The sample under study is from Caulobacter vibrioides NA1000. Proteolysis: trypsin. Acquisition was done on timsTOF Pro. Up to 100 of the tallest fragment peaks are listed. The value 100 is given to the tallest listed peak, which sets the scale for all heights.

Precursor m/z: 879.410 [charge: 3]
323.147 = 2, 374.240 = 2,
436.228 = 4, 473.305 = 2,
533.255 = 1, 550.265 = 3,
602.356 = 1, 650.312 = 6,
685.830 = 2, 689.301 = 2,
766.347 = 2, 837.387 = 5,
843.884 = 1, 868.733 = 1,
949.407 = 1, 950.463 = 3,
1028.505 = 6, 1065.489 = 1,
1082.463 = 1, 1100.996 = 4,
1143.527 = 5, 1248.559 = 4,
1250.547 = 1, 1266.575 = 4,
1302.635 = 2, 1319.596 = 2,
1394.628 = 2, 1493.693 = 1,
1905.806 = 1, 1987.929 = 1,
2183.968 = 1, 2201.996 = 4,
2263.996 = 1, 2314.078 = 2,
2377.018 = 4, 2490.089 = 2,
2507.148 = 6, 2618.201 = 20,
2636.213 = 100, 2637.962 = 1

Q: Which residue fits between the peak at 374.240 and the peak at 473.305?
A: A residue mass of 99.068, that of valine (V), matches the observed gap of 99.065.

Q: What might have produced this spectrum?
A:
- AGGHINTDAIDNSAGVDSSDHEVNIK: very strong

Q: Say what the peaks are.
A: b4 = 323.147; y3 = 374.240; b5 = 436.228; y4 = 473.305; b11^2 = 533.255; b6 = 550.265; y5 = 602.356; y12^2 = 650.312; y13^2 = 685.830; b15-NH3^2 = 689.301; b8 = 766.347; b9 = 837.387; y16^2 = 843.884; b20^2 = 949.407; b10 = 950.463; y9 = 1028.505; b11 = 1065.489; b22^2 = 1082.463; y21^2 = 1100.996; y10 = 1143.527; b13-H2O = 1248.559; b13 = 1266.575; b14-H2O = 1319.596; b15 = 1394.628; b16 = 1493.693; y21-NH3 = 2183.968; y22 = 2314.078; b24 = 2377.018; b25 = 2490.089; precursor = 2636.213